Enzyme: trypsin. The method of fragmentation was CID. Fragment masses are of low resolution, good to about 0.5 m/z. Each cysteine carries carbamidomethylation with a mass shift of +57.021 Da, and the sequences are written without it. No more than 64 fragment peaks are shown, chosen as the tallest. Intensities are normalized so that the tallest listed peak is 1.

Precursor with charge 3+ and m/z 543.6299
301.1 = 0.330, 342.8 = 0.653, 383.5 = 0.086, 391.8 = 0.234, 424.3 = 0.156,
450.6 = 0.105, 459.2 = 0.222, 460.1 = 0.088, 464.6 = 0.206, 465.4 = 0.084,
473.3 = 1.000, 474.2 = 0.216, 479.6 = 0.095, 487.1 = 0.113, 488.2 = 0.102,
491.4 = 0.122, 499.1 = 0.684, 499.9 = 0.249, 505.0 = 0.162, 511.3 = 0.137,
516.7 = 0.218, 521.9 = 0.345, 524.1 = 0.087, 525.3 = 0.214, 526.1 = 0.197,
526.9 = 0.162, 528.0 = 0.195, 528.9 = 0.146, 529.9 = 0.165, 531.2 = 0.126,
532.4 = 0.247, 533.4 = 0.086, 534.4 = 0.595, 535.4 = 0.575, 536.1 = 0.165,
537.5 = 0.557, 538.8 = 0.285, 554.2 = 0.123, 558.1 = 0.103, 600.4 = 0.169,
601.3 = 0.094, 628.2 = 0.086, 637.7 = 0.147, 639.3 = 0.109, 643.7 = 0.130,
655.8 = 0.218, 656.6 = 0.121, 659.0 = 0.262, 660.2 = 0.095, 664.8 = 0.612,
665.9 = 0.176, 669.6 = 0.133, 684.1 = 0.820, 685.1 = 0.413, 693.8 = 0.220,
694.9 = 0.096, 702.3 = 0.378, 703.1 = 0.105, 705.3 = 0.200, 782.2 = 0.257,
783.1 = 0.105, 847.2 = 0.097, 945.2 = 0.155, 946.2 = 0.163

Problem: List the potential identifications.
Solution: RGNLIVEYPGTQPGK
Conf.: probable, 95%
Could also be: none

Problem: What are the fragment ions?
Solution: y3 = 301.1, y7++ = 342.8, b7++ = 391.8, y8++ = 424.3, b8++ = 473.3, b9++ = 521.9, b5-H2O = 536.1, precursor-H2O+++ = 537.5, b5 = 554.2, b12++ = 664.8, y7 = 684.1, y7 iso1 = 685.1, b7 = 782.2, b7 iso1 = 783.1, y8 = 847.2

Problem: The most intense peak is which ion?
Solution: The peak at m/z 473.3 belongs to b8++, i.e. the first 8 residues (RGNLIVEY), charge 2+.